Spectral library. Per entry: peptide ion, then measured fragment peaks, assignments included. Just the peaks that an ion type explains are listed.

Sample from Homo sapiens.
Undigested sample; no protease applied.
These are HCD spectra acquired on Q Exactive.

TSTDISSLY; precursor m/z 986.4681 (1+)
189.0867 20 b2
270.1444 19 internal-ISS-H2O
286.1030 5 internal-STD-H2O
288.1548 9 internal-ISS
295.1648 10 y2
304.1134 18 internal-STD
316.1494 7 internal-DIS
330.1654 15 internal-TDI
387.1504 23 b4-H2O
405.1608 100 b4
417.1971 22 internal-STDI
490.2498 43 a5
500.2339 32 b5-H2O
518.2445 46 b5
587.2659 25 b6-H2O
605.2763 16 b6
674.2977 35 b7-H2O
692.3089 23 b7
777.3974 6 a8
787.3813 26 b8-H2O
805.3926 11 b8
Assignment confidence: almost certain, 99%

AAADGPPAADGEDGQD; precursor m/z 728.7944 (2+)
155.0812 16 internal-GP
169.0969 20 internal-PA
173.0556 37 internal-DG
186.0872 50 internal-GQ
187.0712 25 internal-AD
214.1184 29 b3
244.0926 58 y2-H2O
245.0767 81 y2-NH3
258.1080 16 internal-AAD
262.1032 38 y2
266.1500 25 internal-PPA
270.1082 15 internal-DGP
301.1141 43 y3-H2O
302.0981 100 y3-NH3
315.1291 25 internal-AADG
319.1248 22 y3
323.1707 16 internal-GPPA
329.1451 34 b4
337.1869 19 internal-PPAA
341.1456 15 internal-ADGP
386.1669 27 b5
412.1842 15 internal-PAADG
417.1246 61 y4-NH3
434.1530 17 y4
452.2134 36 internal-PPAAD
483.2193 28 b6
509.2353 44 internal-PPAADG
562.2651 24 b7-H2O
580.2729 34 b7
602.2045 22 y6-H2O
620.2143 17 y6
633.2998 34 b8-H2O
651.3083 72 b8
704.3358 24 b9-H2O
722.3459 54 b9
735.2355 18 y7
806.2764 26 y8
819.3635 15 b10-H2O
837.3727 31 b10
974.3658 25 y10
1005.4258 15 b12-H2O
1023.4381 28 b12
1071.4214 47 y11
1128.4426 24 y12
1138.4626 19 b13
Assignment confidence: almost certain, 99%

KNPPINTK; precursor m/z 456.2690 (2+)
101.1072 6 a1
129.1020 100 y1-H2O
130.0860 3 y1-NH3
147.1125 5 y1
225.1347 3 b2-H2O
226.1186 19 b2-NH3
243.1454 9 b2
248.1609 3 y2
335.2001 15 y6²⁺
362.2025 5 y3
422.2393 4 internal-NPPI
523.2868 3 internal-PPINT
572.3401 16 y5
651.3811 7 y6-H2O
652.3651 3 y6-NH3
669.3922 99 y6
765.4247 3 b7
766.4093 3 y7-NH3
783.4357 18 y7
Assignment confidence: almost certain, 99%

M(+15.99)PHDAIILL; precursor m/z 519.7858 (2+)
110.0710 8 immonium H
132.1015 54 y1
181.0970 2 b2-CH4SO
227.1749 7 y2-H2O
245.1855 49 y2
253.0928 6 internal-HD
324.1283 11 internal-HDA
341.1552 6 b6²⁺
350.1453 2 internal-PHD
364.1423 3 b3-H2O
382.1531 4 b3
397.6946 3 b7²⁺
421.1820 3 internal-PHDA
437.2133 32 internal-HDAI
497.1798 5 b4
534.2655 4 internal-PHDAI
540.2233 2 a5
550.2085 2 b5-H2O
568.2169 18 b5
617.3011 7 b6-CH4SO
647.3506 4 internal-PHDAII
653.3044 9 a6
663.2910 5 b6-H2O
681.3011 94 b6
730.3869 14 b7-CH4SO
766.3885 9 a7
776.3735 6 b7-H2O
794.3848 100 b7
843.4724 4 b8-CH4SO
907.4685 15 b8
Assignment confidence: almost certain, 99%

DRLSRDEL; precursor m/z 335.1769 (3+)
112.0870 2 immonium R-NH3
132.1016 17 y1
243.1343 2 y2-H2O
255.1085 13 b2-NH3
272.1352 13 b2
314.6795 19 b5²⁺
357.2240 2 a3
359.1667 3 internal-SRD
363.1873 6 b6-H2O²⁺
363.6793 3 b6-NH3²⁺
372.1929 100 b6²⁺
385.2206 3 b3
427.7113 16 b7-H2O²⁺
436.7141 69 b7²⁺
472.2497 3 b4
488.2105 2 internal-SRDE
514.2605 2 y4-H2O
601.2934 4 y5-H2O
611.3275 1 b5-NH3
619.3038 1 y5
726.3546 4 b6-NH3
Assignment confidence: almost certain, 99%